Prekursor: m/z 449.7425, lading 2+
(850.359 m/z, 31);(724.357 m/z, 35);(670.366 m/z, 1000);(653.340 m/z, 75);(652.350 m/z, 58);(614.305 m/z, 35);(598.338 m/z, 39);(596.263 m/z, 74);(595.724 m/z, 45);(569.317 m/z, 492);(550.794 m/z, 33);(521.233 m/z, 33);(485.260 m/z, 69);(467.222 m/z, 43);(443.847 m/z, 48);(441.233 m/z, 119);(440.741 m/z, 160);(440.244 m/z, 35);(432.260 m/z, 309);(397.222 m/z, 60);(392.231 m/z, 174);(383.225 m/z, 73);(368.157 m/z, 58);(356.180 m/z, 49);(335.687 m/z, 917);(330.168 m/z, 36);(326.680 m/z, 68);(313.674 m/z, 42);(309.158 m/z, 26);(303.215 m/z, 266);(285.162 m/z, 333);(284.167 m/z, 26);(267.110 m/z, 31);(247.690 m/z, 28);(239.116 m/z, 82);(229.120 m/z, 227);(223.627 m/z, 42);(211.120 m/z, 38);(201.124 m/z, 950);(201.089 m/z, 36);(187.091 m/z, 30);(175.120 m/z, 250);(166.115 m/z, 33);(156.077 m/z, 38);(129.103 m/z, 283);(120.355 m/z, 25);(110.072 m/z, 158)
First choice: DITHEKR
Certainty: secure
Modifications: none | Theoretical neutral mass: 897.4668 Da | Precursor error: +4.0 ppm | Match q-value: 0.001 | From protein: PAS domain S-box-containing protein (SAMN02745219_02959, A0A1M6KRZ1) | Residues: 515-521 | Measured neutral mass: 897.470 Da | Termini: one end was not made by the enzyme | Order taken from the database: none
Interpreted peaks:
mz,ion
110.072,immonium H
175.120,y1
201.124,a2
211.120,internal TH-CO
229.120,b2
239.116,internal TH
267.110,internal HE
285.162,y4++
303.215,y2
326.680,y5-H2O++
330.168,b3
335.687,y5++
368.157,internal THE
383.225,y6-H2O++
392.231,y6++
432.260,y3
440.741,precursor-H2O++
441.233,precursor-NH3++
467.222,b4
569.317,y4
652.350,y5-H2O
653.340,y5-NH3
670.366,y5

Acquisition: The sample comes from Desulfofundulus sp. TPOSR. Sample details: strain: TPOSR (DSM 110707); genome: GCF_011393055.1; material: cells; time: mid-exponential phase. The protein sample was treated with trypsin for digestion. These are HCD spectra acquired on Orbitrap Exploris 480.